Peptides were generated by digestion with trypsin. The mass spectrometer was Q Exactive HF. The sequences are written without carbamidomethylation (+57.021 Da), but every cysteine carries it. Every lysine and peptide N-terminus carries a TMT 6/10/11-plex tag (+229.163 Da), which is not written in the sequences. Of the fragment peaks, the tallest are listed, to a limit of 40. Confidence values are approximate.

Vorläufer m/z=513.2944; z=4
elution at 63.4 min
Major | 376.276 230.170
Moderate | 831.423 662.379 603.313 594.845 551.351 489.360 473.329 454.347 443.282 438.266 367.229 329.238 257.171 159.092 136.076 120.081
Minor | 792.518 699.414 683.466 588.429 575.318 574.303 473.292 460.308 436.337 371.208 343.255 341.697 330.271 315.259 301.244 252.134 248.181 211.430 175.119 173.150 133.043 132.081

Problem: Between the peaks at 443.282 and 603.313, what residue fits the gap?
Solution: The residue mass of cysteine (C) with carbamidomethylation is 160.031, which matches the gap of 160.031.

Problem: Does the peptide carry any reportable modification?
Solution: No reportable modification.

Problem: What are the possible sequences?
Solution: VNCLDKYWHK (firm, 99%)

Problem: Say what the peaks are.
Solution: y1 (376.276), y2^2 (257.171), y3 (699.414), b1 (329.238), b2 (443.282), b3 (603.313), b5 (831.423), b6^2 (594.845), y3-NH3^2 (341.697), a1 (301.244), a3 (575.318), Imm-C(cam) (133.043), Imm-Y (136.076), Imm-W (159.092), cleaved tag (230.170)